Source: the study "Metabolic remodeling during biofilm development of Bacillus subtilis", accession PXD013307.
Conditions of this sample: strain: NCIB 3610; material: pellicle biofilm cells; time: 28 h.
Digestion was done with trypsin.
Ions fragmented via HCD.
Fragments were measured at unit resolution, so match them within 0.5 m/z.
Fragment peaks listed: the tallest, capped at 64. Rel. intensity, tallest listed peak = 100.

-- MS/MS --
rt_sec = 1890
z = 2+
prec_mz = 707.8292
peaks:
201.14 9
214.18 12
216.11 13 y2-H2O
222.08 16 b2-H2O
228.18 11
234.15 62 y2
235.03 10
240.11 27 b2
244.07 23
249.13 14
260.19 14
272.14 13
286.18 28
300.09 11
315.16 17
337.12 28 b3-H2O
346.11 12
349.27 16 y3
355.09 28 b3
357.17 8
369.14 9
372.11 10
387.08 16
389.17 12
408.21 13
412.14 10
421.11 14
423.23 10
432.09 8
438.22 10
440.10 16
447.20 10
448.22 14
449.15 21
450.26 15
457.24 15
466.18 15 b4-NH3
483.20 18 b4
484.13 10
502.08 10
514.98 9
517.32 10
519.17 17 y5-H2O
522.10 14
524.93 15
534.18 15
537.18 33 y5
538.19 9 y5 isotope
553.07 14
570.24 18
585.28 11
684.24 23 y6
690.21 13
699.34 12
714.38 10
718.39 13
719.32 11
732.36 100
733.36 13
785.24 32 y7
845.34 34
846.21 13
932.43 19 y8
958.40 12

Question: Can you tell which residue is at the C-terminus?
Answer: Lysine, K.

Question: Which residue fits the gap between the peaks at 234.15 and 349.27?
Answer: They sit 115.12 apart, and that matches aspartate (D) (residue mass 115.03).

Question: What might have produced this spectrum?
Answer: {"[Gln->pyro-Glu]-QKDQFTFSTDSK": "almost certain"}

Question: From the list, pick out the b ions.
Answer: b2, b3 and b4.

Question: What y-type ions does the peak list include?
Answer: y2, y3, y5, y6, y7 and y8.

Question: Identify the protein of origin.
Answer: Probable siderophore-binding lipoprotein YfiY (yfiY, O31567), residues 234 to 245.